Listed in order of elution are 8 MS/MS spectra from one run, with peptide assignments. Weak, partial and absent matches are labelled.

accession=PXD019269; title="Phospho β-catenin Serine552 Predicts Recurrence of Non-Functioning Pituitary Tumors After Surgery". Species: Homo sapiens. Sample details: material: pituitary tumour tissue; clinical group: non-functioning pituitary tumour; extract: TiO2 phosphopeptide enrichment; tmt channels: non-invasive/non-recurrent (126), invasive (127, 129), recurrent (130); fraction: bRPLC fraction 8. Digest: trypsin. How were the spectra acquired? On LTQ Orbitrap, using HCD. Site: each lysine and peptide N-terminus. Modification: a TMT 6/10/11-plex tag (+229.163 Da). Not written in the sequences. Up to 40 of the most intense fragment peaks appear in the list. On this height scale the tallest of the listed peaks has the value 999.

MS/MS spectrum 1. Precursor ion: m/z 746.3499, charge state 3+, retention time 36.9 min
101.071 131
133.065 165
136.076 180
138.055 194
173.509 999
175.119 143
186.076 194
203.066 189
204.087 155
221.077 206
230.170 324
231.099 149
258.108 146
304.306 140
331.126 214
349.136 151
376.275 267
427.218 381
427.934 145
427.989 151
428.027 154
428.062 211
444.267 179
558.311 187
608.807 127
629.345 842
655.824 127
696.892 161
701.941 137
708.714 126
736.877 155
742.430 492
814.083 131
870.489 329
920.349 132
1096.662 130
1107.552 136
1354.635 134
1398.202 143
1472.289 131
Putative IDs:
1) VDNALQSGNSQESVTEQDS [very likely]
Share of listed intensity explained: 37%
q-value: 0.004
Observed mass: 2236.028 Da
Specificity: one end was not made by the enzyme
Stretches of unproven order: V1-D2, S7-E16, D18-S19
Ions assigned:
101.071 131 imm Q
133.065 165 ?
136.076 180 ?
138.055 194 ?
173.509 999 ?
175.119 143 ?
186.076 194 ?
203.066 189 y2-H2O
204.087 155 ?
221.077 206 y2
230.170 324 cleaved tag
231.099 149 ?
258.108 146 ?
304.306 140 ?
331.126 214 y3-H2O
349.136 151 y3
376.275 267 ?
427.218 381 ?
427.934 145 ?
427.989 151 ?
428.027 154 ?
428.062 211 ?
444.267 179 b2
558.311 187 b3
608.807 127 ?
629.345 842 b4
655.824 127 ?
696.892 161 ?
701.941 137 ?
708.714 126 ?
736.877 155 ?
742.430 492 b5
814.083 131 ?
870.489 329 b6
920.349 132 ?
1096.662 130 ?
1107.552 136 ?
1354.635 134 ?
1398.202 143 ?
1472.289 131 ?

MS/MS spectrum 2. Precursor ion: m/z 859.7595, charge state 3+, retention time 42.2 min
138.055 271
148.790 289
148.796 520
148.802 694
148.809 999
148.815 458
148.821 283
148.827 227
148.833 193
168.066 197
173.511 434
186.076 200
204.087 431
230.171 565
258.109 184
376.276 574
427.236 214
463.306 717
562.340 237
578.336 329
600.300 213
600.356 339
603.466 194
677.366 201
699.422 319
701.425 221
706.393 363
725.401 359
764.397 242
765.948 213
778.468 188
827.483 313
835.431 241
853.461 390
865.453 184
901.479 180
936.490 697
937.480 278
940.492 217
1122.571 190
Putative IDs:
1) VDN(-17.03)ALQSGNSQESVTEQDSK [likely]
Observed mass: 2576.257 Da
Ions assigned:
138.055 271 ?
148.790 289 ?
148.796 520 ?
148.802 694 ?
148.809 999 ?
148.815 458 ?
148.821 283 ?
148.827 227 ?
148.833 193 ?
168.066 197 ?
173.511 434 ?
186.076 200 ?
204.087 431 ?
230.171 565 cleaved tag
258.109 184 ?
376.276 574 y1
427.236 214 ?
463.306 717 y2
562.340 237 ?
578.336 329 y3
600.300 213 ?
600.356 339 ?
603.466 194 ?
677.366 201 ?
699.422 319 ?
701.425 221 ?
706.393 363 y4
725.401 359 b5
764.397 242 ?
765.948 213 ?
778.468 188 ?
827.483 313 ?
835.431 241 y5
853.461 390 b6
865.453 184 ?
901.479 180 ?
936.490 697 y6
937.480 278 ?
940.492 217 b7
1122.571 190 y8

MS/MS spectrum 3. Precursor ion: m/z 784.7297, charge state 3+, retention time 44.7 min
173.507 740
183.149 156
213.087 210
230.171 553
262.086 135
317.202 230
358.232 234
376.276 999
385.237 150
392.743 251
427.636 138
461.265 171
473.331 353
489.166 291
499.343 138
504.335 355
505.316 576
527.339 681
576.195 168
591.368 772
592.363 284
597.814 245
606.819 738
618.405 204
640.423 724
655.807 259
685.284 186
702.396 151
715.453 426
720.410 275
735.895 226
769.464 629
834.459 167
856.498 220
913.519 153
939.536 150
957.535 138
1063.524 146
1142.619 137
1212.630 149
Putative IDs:
1) SPLIESTANM(+15.99)DNNQ(+0.98)SQK [likely]
2) SPLIESTANM(+15.99)DNN(+0.98)QSQK [long shot]
The peaks do not settle the modification site.
Observed mass: 2351.167 Da
Ions assigned under the best match:
173.507 740 ?
183.149 156 ?
213.087 210 ?
230.171 553 cleaved tag
262.086 135 int(NM(+15.99))
317.202 230 b1
358.232 234 ?
376.276 999 y1
385.237 150 ?
392.743 251 ?
427.636 138 ?
461.265 171 ?
473.331 353 ?
489.166 291 ?
499.343 138 a3
504.335 355 y2
505.316 576 ?
527.339 681 b3
576.195 168 ?
591.368 772 y3
592.363 284 ?
597.814 245 ?
606.819 738 ?
618.405 204 ?
640.423 724 b4
655.807 259 ?
685.284 186 ?
702.396 151 y4-H2O
715.453 426 ?
720.410 275 y4
735.895 226 ?
769.464 629 b5
834.459 167 y5
856.498 220 b6
913.519 153 ?
939.536 150 b7-H2O
957.535 138 b7
1063.524 146 y7
1142.619 137 b9
1212.630 149 ?

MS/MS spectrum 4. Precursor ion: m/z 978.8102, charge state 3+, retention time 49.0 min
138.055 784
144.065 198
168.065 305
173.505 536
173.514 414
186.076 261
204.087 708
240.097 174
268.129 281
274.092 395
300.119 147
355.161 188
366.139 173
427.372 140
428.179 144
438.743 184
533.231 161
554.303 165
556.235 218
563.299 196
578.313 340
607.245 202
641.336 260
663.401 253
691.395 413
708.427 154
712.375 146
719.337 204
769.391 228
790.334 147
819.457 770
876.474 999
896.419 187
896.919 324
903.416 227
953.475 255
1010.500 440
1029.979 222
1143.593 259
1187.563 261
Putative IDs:
1) GFSGLQGPP(+15.99)GPP(+15.99)GSP(+15.99)GEQGPSGASGPAGPR [long shot]
Observed mass: 2933.409 Da
Ions assigned:
138.055 784 ?
144.065 198 ?
168.065 305 ?
173.505 536 ?
173.514 414 ?
186.076 261 ?
204.087 708 ?
240.097 174 ?
268.129 281 int(GPP(+15.99))
274.092 395 ?
300.119 147 int(P(+15.99)GE)
355.161 188 int(PP(+15.99)GS)
366.139 173 ?
427.372 140 ?
428.179 144 int(P(+15.99)GEQ)
438.743 184 ?
533.231 161 ?
554.303 165 y6
556.235 218 ?
563.299 196 ?
578.313 340 b4
607.245 202 ?
641.336 260 y7
663.401 253 a5
691.395 413 b5
708.427 154 ?
712.375 146 y8
719.337 204 y16++
769.391 228 y9
790.334 147 ?
819.457 770 b6
876.474 999 b7
896.419 187 y20++
896.919 324 y20++ 13C
903.416 227 ?
953.475 255 y11
1010.500 440 y12
1029.979 222 y23++
1143.593 259 b10
1187.563 261 ?

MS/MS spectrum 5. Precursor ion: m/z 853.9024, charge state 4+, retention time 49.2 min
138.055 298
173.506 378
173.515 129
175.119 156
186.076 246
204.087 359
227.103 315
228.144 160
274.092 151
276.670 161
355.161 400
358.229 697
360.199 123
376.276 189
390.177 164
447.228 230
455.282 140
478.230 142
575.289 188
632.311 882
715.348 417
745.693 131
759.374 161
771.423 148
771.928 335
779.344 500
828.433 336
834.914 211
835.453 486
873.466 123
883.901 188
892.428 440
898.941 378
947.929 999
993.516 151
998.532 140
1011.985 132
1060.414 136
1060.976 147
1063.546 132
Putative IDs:
1) GAPPPGEPGLS(+79.97)HSGSEQPEQTGLLM(+15.99)GGASGGAR at M+1 [toss-up]
2) GAPPPGEPGLSHS(+79.97)GSEQPEQTGLLM(+15.99)GGASGGAR at M+1 [long shot]
3) GAPPPGEPGLSHSGS(+79.97)EQPEQTGLLM(+15.99)GGASGGAR at M+1 [long shot]
The peaks do not settle the modification site.
Observed mass: 3411.580 Da (M+1 peak)
Ions assigned under the best match:
138.055 298 ?
173.506 378 ?
173.515 129 ?
175.119 156 y1
186.076 246 ?
204.087 359 ?
227.103 315 int(EP)
228.144 160 y2-H2O
274.092 151 ?
276.670 161 ?
355.161 400 int(EQP)
358.229 697 b2
360.199 123 y4
376.276 189 ?
390.177 164 y9++
447.228 230 y5
455.282 140 b3
478.230 142 int(PPPGE)
575.289 188 y7
632.311 882 y8
715.348 417 y9-CH4SO
745.693 131 ?
759.374 161 y16++
771.423 148 ?
771.928 335 ?
779.344 500 y9
828.433 336 y10-CH4SO
834.914 211 b16-H3PO4++
835.453 486 b7
873.466 123 ?
883.901 188 b16++
892.428 440 y10
898.941 378 b17-H3PO4++
947.929 999 b17++
993.516 151 ?
998.532 140 y12-CH4SO
1011.985 132 b19-H3PO4++
1060.414 136 ?
1060.976 147 b19++
1063.546 132 ?

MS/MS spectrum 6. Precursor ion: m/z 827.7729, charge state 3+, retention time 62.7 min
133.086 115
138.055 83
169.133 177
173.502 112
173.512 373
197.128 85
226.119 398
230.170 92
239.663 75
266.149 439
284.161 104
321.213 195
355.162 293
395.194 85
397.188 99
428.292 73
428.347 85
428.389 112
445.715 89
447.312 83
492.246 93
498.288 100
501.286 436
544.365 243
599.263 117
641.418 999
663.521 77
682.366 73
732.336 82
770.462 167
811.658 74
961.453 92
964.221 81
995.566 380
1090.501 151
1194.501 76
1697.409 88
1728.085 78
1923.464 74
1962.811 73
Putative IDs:
1) STT(+79.97)PPPAEPVSLPQEPPKA [likely]
2) ST(+79.97)TPPPAEPVSLPQEPPKA [long shot]
3) S(+79.97)TTPPPAEPVSLPQEPPKA [long shot]
The peaks do not settle the modification site.
Observed mass: 2480.297 Da
Ions assigned under the best match:
133.086 115 ?
138.055 83 ?
169.133 177 int(PV-CO)
173.502 112 ?
173.512 373 ?
197.128 85 int(PV)
226.119 398 int(PQ)
230.170 92 cleaved tag
239.663 75 ?
266.149 439 int(PPA)
284.161 104 int(PVS)
321.213 195 y4++
355.162 293 int(PQE)
395.194 85 int(PPAE)
397.188 99 ?
428.292 73 ?
428.347 85 ?
428.389 112 ?
445.715 89 ?
447.312 83 y2
492.246 93 int(PPPAE)
498.288 100 y7++
501.286 436 b3-H3PO4
544.365 243 y3
599.263 117 b3
641.418 999 y4
663.521 77 ?
682.366 73 ?
732.336 82 ?
770.462 167 y5
811.658 74 ?
961.453 92 b7
964.221 81 ?
995.566 380 y7
1090.501 151 b8
1194.501 76 ?
1697.409 88 ?
1728.085 78 ?
1923.464 74 ?
1962.811 73 ?

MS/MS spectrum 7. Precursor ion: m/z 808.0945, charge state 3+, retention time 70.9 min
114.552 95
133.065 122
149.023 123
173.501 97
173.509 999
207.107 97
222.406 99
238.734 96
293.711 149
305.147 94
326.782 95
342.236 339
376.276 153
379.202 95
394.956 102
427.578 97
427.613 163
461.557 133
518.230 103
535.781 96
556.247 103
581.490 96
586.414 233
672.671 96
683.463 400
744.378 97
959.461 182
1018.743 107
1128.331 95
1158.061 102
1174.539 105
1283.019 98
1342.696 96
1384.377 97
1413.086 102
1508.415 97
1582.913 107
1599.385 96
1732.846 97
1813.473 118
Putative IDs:
1) GNIDN(+0.98)NTPYANSFTPPIK [toss-up]
2) GN(+0.98)IDNNTPYANSFTPPIK [long shot]
The peaks do not settle the modification site.
Observed mass: 2421.262 Da
Ions assigned under the best match:
114.552 95 ?
133.065 122 ?
149.023 123 ?
173.501 97 ?
173.509 999 ?
207.107 97 ?
222.406 99 ?
238.734 96 ?
293.711 149 y3++
305.147 94 ?
326.782 95 ?
342.236 339 y4++
376.276 153 y1
379.202 95 ?
394.956 102 ?
427.578 97 ?
427.613 163 ?
461.557 133 ?
518.230 103 ?
535.781 96 ?
556.247 103 ?
581.490 96 ?
586.414 233 y3
672.671 96 ?
683.463 400 y4
744.378 97 b5
959.461 182 b7
1018.743 107 ?
1128.331 95 ?
1158.061 102 ?
1174.539 105 ?
1283.019 98 ?
1342.696 96 ?
1384.377 97 ?
1413.086 102 ?
1508.415 97 ?
1582.913 107 ?
1599.385 96 ?
1732.846 97 ?
1813.473 118 ?

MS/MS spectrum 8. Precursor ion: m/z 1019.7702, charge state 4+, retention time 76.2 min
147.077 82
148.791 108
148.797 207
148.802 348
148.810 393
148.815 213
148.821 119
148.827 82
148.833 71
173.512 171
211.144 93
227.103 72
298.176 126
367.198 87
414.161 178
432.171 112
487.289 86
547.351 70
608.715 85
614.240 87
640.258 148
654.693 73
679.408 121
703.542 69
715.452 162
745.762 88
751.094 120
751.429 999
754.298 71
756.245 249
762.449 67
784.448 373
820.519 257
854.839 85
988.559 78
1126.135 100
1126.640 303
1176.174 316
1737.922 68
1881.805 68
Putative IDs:
1) KSPSDVKPLPSPDTDVPLSSVEIENPETS(+79.97)DQ at M+1 [toss-up]
2) KSPSDVKPLPSPDTDVPLSSVEIENPET(+79.97)SDQ at M+1 [long shot]
The peaks do not settle the modification site.
Observed mass: 4075.052 Da (M+1 peak)
Ions assigned under the best match:
147.077 82 y1
148.791 108 ?
148.797 207 ?
148.802 348 ?
148.810 393 ?
148.815 213 ?
148.821 119 ?
148.827 82 ?
148.833 71 ?
173.512 171 ?
211.144 93 int(PL)
227.103 72 int(PE)
298.176 126 int(LPS)
367.198 87 ?
414.161 178 ?
432.171 112 y4-H3PO4
487.289 86 b5++
547.351 70 b9+++
608.715 85 b11+++
614.240 87 ?
640.258 148 ?
654.693 73 ?
679.408 121 b13+++
703.542 69 ?
715.452 162 b7++
745.762 88 ?
751.094 120 ?
751.429 999 b15+++
754.298 71 ?
756.245 249 y6
762.449 67 ?
784.448 373 b16+++
820.519 257 b9++
854.839 85 ?
988.559 78 b22+++
1126.135 100 ?
1126.640 303 b15++
1176.174 316 b16++
1737.922 68 ?
1881.805 68 ?